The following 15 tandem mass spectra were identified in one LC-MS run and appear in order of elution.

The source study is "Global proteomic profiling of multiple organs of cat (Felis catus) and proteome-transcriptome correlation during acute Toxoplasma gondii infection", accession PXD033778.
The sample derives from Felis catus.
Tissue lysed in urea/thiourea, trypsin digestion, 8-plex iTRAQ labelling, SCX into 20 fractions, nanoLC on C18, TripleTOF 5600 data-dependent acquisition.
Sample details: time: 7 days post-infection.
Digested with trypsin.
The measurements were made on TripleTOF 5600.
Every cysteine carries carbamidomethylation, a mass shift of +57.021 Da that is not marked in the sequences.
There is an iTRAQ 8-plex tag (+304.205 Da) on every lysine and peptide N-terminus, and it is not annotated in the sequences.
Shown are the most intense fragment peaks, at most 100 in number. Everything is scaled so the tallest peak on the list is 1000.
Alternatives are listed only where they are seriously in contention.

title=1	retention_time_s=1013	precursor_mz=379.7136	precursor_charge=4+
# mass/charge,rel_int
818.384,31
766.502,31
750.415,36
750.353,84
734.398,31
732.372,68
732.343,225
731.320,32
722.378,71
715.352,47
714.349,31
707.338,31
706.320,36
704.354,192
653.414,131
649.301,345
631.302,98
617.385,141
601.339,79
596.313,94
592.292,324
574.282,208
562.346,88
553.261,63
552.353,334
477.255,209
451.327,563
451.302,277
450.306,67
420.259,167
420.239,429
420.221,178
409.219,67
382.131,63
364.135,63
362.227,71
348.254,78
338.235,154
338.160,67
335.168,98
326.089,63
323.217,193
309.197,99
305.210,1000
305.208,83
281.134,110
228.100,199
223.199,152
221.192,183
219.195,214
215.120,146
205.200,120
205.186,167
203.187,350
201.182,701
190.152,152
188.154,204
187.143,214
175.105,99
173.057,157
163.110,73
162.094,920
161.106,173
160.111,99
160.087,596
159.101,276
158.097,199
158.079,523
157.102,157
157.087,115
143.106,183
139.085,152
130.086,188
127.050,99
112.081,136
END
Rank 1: DGDGTITTK
Confidence in the match: firm
Modified residues: only the fixed ones
Intensity explained: 26%
Bonds covered: 7 of 8
Observed mass: 1514.825 Da
Identified fragments: 451.327 -> y1 +K, 653.414 -> y3 +TT, 766.502 -> y4 +I, 420.239 -> b1 +D, 477.255 -> b2 +G, 592.292 -> b3 +D, 649.301 -> b4 +G, 750.353 -> b5 +T, 574.282 -> b3-H2O, 631.302 -> b4-H2O, 732.343 -> b5-H2O, 305.210 -> tag ion

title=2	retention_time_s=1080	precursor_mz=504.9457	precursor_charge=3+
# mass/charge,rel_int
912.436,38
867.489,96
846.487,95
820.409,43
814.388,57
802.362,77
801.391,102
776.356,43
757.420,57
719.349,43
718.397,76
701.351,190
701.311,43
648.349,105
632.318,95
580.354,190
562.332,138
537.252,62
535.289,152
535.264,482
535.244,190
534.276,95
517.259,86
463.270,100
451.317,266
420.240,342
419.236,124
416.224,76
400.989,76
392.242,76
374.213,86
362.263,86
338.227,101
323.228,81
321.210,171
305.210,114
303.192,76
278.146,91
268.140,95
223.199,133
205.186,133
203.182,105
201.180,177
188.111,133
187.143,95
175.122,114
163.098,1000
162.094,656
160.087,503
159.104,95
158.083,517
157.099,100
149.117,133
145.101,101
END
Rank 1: DDPSTIEK
Confidence in the match: firm
Modified residues: only the fixed ones
Intensity explained: 20%
Bonds covered: 6 of 7
Observed mass: 1511.815 Da
Identified fragments: 451.317 -> y1 +K, 580.354 -> y2 +E, 420.240 -> b1 +D, 535.264 -> b2 +D, 632.318 -> b3 +P, 719.349 -> b4 +S, 517.259 -> b2-H2O, 392.242 -> a1, 305.210 -> tag ion

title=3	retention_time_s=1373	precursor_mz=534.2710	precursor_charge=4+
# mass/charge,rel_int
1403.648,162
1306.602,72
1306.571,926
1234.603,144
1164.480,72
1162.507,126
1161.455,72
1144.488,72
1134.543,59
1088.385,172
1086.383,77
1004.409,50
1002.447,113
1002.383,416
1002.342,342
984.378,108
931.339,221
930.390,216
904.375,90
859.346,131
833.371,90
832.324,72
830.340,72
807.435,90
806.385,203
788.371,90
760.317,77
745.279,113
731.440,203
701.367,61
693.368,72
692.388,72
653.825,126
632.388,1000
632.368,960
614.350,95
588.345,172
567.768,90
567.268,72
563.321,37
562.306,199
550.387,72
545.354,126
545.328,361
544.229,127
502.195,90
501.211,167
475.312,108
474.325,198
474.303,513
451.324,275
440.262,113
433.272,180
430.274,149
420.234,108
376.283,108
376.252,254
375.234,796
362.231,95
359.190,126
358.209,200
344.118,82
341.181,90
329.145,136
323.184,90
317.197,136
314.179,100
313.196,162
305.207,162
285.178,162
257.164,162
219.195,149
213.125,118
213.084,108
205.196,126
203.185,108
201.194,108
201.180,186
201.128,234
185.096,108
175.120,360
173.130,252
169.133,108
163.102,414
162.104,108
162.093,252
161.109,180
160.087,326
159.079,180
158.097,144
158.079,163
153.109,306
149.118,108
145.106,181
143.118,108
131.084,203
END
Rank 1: AGEEDRGDGDPVSAVTVR
Confidence in the match: firm
Modified residues: only the fixed ones
Intensity explained: 31%
Bonds covered: 11 of 17
Observed mass: 2133.055 Da
Identified fragments: 175.120 -> y1 +R, 375.234 -> y3 +TV, 474.303 -> y4 +V, 632.368 -> y6 +SA, 731.440 -> y7 +V, 376.252 -> b1 +A, 433.272 -> b2 +G, 562.306 -> b3 +E, 806.385 -> b5 +ED, 1134.543 -> b8 +RGD, 567.768 -> b8++, 1306.571 -> b10 +GD, 1403.648 -> b11 +P, 257.164 -> y2-NH3, 358.209 -> y3-NH3, 788.371 -> b5-H2O, 359.190 -> int. SAVT

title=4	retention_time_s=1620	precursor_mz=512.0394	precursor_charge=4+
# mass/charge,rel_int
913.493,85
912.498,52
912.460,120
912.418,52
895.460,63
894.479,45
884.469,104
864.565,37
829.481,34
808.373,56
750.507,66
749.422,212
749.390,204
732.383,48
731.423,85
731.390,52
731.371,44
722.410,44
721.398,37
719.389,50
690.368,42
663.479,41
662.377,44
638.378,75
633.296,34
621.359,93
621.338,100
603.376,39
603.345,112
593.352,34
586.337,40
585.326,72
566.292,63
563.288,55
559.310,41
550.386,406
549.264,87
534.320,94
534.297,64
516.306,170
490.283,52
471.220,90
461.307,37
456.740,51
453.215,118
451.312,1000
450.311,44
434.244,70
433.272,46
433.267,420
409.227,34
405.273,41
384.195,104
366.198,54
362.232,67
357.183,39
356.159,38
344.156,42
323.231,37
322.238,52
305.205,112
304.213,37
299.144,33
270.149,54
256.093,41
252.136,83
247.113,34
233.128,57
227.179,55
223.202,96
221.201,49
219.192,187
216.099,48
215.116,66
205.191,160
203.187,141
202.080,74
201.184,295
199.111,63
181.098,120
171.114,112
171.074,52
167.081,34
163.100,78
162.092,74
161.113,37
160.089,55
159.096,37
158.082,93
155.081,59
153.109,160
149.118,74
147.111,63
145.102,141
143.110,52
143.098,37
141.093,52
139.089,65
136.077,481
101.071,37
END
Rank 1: QTSQYPTANSLVK
Confidence in the match: firm
Modified residues: only the fixed ones
Intensity explained: 35%
Bonds covered: 9 of 12
Observed mass: 2044.128 Da
Identified fragments: 451.312 -> y1 +K, 550.386 -> y2 +V, 663.479 -> y3 +L, 750.507 -> y4 +S, 433.272 -> b1 +Q, 534.320 -> b2 +T, 621.359 -> b3 +S, 749.422 -> b4 +Q, 912.460 -> b5 +Y, 516.306 -> b2-H2O, 603.345 -> b3-H2O, 731.390 -> b4-H2O, 732.383 -> b4-NH3, 894.479 -> b5-H2O, 895.460 -> b5-NH3, 405.273 -> a1, 593.352 -> a3, 471.220 -> int. PTANS, 101.071 -> immonium Q, 136.077 -> immonium Y

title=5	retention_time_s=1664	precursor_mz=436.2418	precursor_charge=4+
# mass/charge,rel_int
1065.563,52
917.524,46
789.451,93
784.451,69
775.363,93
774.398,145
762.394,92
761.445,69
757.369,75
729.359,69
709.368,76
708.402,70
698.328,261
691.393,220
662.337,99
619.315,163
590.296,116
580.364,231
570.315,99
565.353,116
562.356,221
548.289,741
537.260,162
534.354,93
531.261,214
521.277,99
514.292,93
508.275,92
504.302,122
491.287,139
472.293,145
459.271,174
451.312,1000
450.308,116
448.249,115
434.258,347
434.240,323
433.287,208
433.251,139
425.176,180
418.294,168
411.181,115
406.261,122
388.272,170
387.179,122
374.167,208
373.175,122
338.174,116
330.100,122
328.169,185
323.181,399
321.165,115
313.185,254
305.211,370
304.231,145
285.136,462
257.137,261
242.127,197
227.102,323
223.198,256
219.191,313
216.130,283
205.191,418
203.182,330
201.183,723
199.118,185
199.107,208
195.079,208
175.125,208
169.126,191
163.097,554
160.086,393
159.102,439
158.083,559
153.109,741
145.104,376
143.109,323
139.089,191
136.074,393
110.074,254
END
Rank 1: ENPEFLQEK
Confidence in the match: firm
Modified residues: only the fixed ones
Intensity explained: 7%
Bonds covered: 3 of 8
Observed mass: 1740.938 Da
Identified fragments: 580.364 -> y2 +EK, 434.258 -> b1 +E, 774.398 -> b4 +NPE, 562.356 -> y2-H2O, 691.393 -> y3-NH3, 757.369 -> b4-NH3, 406.261 -> a1

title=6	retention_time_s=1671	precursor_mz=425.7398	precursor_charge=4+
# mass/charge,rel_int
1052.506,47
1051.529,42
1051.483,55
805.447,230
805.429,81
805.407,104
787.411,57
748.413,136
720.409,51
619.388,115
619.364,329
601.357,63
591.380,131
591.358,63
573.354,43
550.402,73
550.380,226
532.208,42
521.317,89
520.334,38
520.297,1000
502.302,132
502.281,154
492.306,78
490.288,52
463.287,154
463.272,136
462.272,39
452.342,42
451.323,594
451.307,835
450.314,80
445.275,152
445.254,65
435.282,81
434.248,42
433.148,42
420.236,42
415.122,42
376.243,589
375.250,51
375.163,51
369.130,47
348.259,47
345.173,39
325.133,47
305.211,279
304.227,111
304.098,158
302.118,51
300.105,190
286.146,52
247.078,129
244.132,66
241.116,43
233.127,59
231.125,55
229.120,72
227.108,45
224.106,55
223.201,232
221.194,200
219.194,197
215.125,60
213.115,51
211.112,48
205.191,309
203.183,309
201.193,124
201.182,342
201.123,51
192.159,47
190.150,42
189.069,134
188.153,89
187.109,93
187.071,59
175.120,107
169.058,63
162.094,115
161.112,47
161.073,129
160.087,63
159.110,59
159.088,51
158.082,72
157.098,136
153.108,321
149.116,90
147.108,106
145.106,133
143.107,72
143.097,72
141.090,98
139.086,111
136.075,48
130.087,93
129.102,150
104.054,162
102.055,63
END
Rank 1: ASGVEGMDVVK
Confidence in the match: firm
Modified residues: only the fixed ones
Intensity explained: 34%
Bonds covered: 9 of 10
Observed mass: 1698.930 Da
Identified fragments: 451.323 -> y1 +K, 550.380 -> y2 +V, 376.243 -> b1 +A, 463.287 -> b2 +S, 520.297 -> b3 +G, 619.364 -> b4 +V, 748.413 -> b5 +E, 805.429 -> b6 +G, 1051.483 -> b8 +MD, 445.275 -> b2-H2O, 502.302 -> b3-H2O, 601.357 -> b4-H2O, 787.411 -> b6-H2O, 348.259 -> a1, 435.282 -> a2, 492.306 -> a3, 720.409 -> a5, 102.055 -> immonium E, 104.054 -> immonium M, 305.211 -> tag ion

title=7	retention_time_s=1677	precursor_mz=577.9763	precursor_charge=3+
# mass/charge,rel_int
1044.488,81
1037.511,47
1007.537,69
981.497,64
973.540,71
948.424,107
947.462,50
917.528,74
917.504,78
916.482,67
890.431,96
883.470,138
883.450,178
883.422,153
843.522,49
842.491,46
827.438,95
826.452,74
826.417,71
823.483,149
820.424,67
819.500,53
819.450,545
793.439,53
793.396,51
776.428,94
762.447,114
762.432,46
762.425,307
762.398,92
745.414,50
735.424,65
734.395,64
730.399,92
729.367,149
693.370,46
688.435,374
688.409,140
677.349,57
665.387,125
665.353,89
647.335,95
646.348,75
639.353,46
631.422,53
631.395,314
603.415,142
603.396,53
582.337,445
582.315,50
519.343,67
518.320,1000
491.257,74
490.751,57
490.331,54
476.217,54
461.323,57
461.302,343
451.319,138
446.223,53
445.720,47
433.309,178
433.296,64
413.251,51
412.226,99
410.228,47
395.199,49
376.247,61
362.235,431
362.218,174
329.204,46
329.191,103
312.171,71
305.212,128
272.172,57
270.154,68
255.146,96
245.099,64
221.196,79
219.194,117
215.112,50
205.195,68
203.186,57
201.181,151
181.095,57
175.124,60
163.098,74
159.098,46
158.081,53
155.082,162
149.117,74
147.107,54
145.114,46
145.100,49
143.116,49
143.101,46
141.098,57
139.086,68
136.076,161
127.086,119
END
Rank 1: GVGLGPGPM[Oxidation]GLM[Oxidation]GPR
Confidence in the match: firm
Modified residues: oxidation on M9 and oxidation on M12
Intensity explained: 36%
Bonds covered: 8 of 14
Observed mass: 1730.907 Da
Identified fragments: 272.172 -> y2 +PR, 329.191 -> y3 +G, 890.431 -> y8, 445.720 -> y8++, 947.462 -> y9 +G, 1044.488 -> y10 +P, 362.235 -> b1 +G, 461.302 -> b2 +V, 518.320 -> b3 +G, 688.435 -> b5 +LG, 842.491 -> b7 +PG, 255.146 -> y2-NH3, 312.171 -> y3-NH3, 582.337 -> y6-CH4SO, 729.367 -> y7-CH4SO, 883.450 -> y9-CH4SO, 677.349 -> y14-NH3++, 433.309 -> a2, 490.331 -> a3, 305.212 -> tag ion, 446.223 -> y8++ M+1

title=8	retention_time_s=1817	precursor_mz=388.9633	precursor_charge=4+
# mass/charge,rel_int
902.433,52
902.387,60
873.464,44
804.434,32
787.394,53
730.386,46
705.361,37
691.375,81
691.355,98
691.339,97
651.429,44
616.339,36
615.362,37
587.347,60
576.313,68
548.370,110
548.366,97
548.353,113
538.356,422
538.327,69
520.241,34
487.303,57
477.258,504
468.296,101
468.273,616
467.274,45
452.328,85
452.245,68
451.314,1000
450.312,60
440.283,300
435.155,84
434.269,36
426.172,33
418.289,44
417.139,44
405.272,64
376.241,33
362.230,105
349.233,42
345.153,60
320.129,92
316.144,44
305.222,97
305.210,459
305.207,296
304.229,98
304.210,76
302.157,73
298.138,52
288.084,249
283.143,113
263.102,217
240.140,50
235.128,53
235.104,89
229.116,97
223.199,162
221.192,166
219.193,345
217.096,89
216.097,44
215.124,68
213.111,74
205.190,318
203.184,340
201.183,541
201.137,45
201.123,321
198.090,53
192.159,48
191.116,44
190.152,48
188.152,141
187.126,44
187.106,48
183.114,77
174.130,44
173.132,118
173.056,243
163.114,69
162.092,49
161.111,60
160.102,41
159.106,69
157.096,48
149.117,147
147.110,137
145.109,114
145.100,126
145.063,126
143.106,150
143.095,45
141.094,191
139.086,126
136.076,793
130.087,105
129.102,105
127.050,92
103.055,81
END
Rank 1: YFDGDLSK
Confidence in the match: firm
Modified residues: only the fixed ones
Intensity explained: 27%
Bonds covered: 6 of 7
Observed mass: 1551.824 Da
Identified fragments: 451.314 -> y1 +K, 538.356 -> y2 +S, 651.429 -> y3 +L, 468.273 -> b1 +Y, 730.386 -> b3 +FD, 787.394 -> b4 +G, 902.433 -> b5 +D, 440.283 -> a1, 587.347 -> a2, 288.084 -> int. DGD, 136.076 -> immonium Y

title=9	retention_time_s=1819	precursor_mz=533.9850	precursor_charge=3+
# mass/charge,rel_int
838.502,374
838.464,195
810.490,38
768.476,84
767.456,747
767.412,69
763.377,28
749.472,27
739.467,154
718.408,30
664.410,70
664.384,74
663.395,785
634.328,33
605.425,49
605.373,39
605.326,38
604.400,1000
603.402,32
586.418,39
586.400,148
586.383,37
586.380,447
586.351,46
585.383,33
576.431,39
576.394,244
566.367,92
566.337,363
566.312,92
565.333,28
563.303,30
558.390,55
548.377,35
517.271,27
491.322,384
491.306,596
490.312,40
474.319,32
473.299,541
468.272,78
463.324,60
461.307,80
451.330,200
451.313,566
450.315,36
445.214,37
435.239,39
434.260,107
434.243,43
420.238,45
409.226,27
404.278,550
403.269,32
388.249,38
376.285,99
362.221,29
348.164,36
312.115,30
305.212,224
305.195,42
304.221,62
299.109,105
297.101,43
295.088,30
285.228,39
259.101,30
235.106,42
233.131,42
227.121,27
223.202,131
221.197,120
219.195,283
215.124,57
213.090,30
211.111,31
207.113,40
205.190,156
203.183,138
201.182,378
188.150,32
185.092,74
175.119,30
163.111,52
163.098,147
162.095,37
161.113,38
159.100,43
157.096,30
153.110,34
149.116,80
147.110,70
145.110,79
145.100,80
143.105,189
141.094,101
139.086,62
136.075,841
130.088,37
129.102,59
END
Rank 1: VSIYAVPDK
Confidence in the match: firm
Modified residues: only the fixed ones
Intensity explained: 53%
Bonds covered: 8 of 8
Observed mass: 1598.933 Da
Identified fragments: 451.313 -> y1 +K, 566.337 -> y2 +D, 663.395 -> y3 +P, 404.278 -> b1 +V, 491.306 -> b2 +S, 604.400 -> b3 +I, 767.456 -> b4 +Y, 838.502 -> b5 +A, 473.299 -> b2-H2O, 586.383 -> b3-H2O, 376.285 -> a1, 463.324 -> a2, 576.394 -> a3, 207.113 -> int. YA-CO, 235.106 -> int. YA, 136.075 -> immonium Y, 305.212 -> tag ion

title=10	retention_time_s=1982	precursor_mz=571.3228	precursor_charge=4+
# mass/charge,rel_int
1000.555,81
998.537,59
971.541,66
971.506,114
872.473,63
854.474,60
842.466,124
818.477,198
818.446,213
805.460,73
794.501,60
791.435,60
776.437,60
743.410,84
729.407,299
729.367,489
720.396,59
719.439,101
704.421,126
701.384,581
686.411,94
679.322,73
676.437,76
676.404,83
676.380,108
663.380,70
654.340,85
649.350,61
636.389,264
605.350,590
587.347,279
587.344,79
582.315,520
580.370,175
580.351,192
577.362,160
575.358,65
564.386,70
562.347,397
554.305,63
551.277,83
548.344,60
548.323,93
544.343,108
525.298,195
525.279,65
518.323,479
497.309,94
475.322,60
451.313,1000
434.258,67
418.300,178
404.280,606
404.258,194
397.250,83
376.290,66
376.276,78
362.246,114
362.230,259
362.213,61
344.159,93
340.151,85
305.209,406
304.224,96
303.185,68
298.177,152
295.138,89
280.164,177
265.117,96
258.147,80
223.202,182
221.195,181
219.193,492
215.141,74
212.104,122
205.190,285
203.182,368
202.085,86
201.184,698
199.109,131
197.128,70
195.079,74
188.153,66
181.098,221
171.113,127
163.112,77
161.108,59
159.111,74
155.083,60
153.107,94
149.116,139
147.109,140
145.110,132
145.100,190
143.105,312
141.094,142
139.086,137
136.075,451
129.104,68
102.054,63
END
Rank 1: VNSVNPTVVLTAM[Oxidation]GQK
Confidence in the match: firm
Modified residues: oxidation on M13
Intensity explained: 28%
Bonds covered: 8 of 15
Observed mass: 2281.262 Da
Identified fragments: 451.313 -> y1 +K, 636.389 -> y3 +GQ, 854.474 -> y5 +AM[Oxidation], 404.280 -> b1 +V, 518.323 -> b2 +N, 605.350 -> b3 +S, 704.421 -> b4 +V, 818.477 -> b5 +N, 562.347 -> y2-NH3, 587.344 -> b3-H2O, 686.411 -> b4-H2O, 376.290 -> a1, 577.362 -> a3, 280.164 -> int. PTV-H2O, 298.177 -> int. PTV, 305.209 -> tag ion

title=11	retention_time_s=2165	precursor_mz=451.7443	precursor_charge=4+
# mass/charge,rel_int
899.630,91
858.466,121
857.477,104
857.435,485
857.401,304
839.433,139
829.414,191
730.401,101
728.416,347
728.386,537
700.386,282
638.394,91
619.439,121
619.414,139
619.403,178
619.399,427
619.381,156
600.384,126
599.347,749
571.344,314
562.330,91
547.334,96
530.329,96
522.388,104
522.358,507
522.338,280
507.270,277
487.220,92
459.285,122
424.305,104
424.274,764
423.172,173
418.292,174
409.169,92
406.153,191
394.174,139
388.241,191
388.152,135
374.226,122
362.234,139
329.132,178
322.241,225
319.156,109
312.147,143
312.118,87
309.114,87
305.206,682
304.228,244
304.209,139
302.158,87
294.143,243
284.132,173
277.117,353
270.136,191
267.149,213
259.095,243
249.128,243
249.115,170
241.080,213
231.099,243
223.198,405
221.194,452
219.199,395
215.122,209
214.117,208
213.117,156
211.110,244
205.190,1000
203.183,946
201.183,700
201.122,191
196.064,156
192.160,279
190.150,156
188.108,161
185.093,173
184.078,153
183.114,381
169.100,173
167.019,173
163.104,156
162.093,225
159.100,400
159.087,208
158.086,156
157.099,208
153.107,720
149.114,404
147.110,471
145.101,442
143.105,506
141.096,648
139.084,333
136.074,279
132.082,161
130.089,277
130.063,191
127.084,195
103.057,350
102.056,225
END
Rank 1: FFEEVNDPAK
Confidence in the match: good
Modified residues: only the fixed ones
Intensity explained: 13%
Bonds covered: 5 of 9
Observed mass: 1802.948 Da
Identified fragments: 522.358 -> y2 +AK, 619.403 -> y3 +P, 599.347 -> b2 +FF, 728.386 -> b3 +E, 857.435 -> b4 +E, 839.433 -> b4-H2O, 571.344 -> a2, 700.386 -> a3, 102.056 -> immonium E

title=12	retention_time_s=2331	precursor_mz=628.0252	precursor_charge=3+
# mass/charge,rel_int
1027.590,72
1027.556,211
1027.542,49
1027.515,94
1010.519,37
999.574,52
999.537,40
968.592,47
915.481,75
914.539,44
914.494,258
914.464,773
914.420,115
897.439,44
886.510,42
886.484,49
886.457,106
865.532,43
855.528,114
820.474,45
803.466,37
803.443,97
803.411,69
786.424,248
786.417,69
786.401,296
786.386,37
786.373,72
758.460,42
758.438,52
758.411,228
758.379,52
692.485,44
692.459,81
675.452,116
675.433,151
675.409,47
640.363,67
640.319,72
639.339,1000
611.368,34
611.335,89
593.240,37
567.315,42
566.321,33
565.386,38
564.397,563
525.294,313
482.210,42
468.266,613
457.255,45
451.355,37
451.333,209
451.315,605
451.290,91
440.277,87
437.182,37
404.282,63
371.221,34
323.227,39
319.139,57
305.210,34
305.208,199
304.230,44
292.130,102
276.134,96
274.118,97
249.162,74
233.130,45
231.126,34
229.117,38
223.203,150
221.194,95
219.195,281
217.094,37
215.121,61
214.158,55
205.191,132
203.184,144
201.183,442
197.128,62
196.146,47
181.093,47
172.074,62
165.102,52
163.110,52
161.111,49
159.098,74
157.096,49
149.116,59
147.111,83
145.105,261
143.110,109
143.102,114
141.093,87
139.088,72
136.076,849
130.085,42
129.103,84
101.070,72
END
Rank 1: YGNFQLYQLK
Confidence in the match: firm
Modified residues: only the fixed ones
Intensity explained: 42%
Bonds covered: 8 of 9
Observed mass: 1881.054 Da
Identified fragments: 451.315 -> y1 +K, 564.397 -> y2 +L, 692.459 -> y3 +Q, 855.528 -> y4 +Y, 968.592 -> y5 +L, 525.294 -> b2 +YG, 639.339 -> b3 +N, 786.417 -> b4 +F, 914.464 -> b5 +Q, 1027.556 -> b6 +L, 675.433 -> y3-NH3, 897.439 -> b5-NH3, 1010.519 -> b6-NH3, 440.277 -> a1, 611.335 -> a3, 758.411 -> a4, 319.139 -> int. GNF, 101.070 -> immonium Q, 136.076 -> immonium Y, 305.210 -> tag ion

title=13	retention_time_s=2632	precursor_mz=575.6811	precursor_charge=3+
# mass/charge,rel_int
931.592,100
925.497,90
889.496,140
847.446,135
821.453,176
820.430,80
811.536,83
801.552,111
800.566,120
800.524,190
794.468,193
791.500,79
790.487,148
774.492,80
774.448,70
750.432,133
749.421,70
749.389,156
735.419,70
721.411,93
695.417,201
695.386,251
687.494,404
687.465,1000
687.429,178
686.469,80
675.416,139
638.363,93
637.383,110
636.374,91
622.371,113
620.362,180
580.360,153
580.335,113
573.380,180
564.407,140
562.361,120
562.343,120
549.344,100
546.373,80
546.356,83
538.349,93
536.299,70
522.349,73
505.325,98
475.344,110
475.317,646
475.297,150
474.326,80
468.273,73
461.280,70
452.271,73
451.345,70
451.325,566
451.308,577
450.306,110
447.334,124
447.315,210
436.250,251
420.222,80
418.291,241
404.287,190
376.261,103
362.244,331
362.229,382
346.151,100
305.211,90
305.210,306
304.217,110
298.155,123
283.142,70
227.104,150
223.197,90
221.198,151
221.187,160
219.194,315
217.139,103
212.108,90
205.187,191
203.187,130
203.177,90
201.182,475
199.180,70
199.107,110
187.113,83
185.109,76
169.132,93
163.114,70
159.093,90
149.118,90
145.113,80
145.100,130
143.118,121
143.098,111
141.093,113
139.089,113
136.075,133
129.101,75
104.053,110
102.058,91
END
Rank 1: GIVILMVDEK
Confidence in the match: firm
Modified residues: only the fixed ones
Intensity explained: 26%
Bonds covered: 8 of 9
Observed mass: 1724.021 Da
Identified fragments: 451.325 -> y1 +K, 580.360 -> y2 +E, 695.386 -> y3 +D, 794.468 -> y4 +V, 925.497 -> y5 +M, 362.229 -> b1 +G, 475.317 -> b2 +I, 687.465 -> b4 +VI, 800.566 -> b5 +L, 931.592 -> b6 +M, 562.343 -> y2-H2O, 447.315 -> a2, 104.053 -> immonium M, 305.211 -> tag ion

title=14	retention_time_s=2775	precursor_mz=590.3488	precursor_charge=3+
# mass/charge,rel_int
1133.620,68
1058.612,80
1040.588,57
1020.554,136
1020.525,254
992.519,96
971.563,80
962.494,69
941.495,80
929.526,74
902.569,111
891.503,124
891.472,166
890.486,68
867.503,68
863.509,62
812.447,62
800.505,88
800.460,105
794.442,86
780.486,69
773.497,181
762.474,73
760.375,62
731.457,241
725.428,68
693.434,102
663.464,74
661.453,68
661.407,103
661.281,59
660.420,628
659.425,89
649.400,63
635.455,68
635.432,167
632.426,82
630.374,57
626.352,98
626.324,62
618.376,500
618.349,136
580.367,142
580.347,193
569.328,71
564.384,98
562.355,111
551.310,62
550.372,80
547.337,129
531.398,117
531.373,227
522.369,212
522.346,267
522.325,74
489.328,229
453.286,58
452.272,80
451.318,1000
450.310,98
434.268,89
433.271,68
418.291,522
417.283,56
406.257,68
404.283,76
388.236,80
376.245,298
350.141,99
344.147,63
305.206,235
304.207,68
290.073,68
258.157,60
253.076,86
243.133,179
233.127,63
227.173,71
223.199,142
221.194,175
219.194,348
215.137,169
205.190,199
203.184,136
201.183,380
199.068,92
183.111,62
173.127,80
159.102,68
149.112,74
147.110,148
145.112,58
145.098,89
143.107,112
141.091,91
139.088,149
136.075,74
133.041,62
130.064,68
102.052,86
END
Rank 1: ILELESSLEK
Confidence in the match: firm
Modified residues: only the fixed ones
Intensity explained: 25%
Bonds covered: 9 of 9
Observed mass: 1768.025 Da
Identified fragments: 451.318 -> y1 +K, 580.367 -> y2 +E, 693.434 -> y3 +L, 780.486 -> y4 +S, 867.503 -> y5 +S, 418.291 -> b1 +I, 531.373 -> b2 +L, 660.420 -> b3 +E, 773.497 -> b4 +L, 562.355 -> y2-H2O, 762.474 -> y4-H2O, 971.563 -> b6-H2O, 1058.612 -> b7-H2O, 632.426 -> a3

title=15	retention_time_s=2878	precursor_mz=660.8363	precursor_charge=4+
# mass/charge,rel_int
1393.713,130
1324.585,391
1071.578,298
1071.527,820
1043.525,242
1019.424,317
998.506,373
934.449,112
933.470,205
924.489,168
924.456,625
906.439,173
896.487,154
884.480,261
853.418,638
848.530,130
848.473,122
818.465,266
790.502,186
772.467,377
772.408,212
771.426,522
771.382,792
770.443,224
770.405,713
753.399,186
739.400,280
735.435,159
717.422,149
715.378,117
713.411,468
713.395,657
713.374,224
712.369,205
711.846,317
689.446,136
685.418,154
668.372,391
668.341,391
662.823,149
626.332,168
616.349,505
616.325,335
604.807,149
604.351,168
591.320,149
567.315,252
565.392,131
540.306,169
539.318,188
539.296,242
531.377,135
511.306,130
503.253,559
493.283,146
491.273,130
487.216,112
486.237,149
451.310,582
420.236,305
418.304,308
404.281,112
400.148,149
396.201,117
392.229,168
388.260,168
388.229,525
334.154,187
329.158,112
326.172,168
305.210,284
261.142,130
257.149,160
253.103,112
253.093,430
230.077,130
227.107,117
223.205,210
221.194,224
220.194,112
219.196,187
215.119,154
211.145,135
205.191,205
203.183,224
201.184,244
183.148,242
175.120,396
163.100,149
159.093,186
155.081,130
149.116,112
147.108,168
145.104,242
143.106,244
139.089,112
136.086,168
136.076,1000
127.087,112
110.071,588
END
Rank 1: SFEANAFHDVLATYGPLDNVR
Confidence in the match: firm
Modified residues: only the fixed ones
Intensity explained: 29%
Bonds covered: 13 of 20
Observed mass: 2639.316 Da
Identified fragments: 175.120 -> y1 +R, 388.229 -> y3 +NV, 503.253 -> y4 +D, 616.349 -> y5 +L, 713.395 -> y6 +P, 770.405 -> y7 +G, 933.470 -> y8 +Y, 539.318 -> b2 +SF, 739.400 -> b4 +EA, 924.489 -> b6 +NA, 1071.527 -> b7 +F, 604.807 -> b8++ +H, 711.846 -> b10++ +DV, 486.237 -> y4-NH3, 753.399 -> y7-NH3, 326.172 -> int. PLD, 110.071 -> immonium H, 136.076 -> immonium Y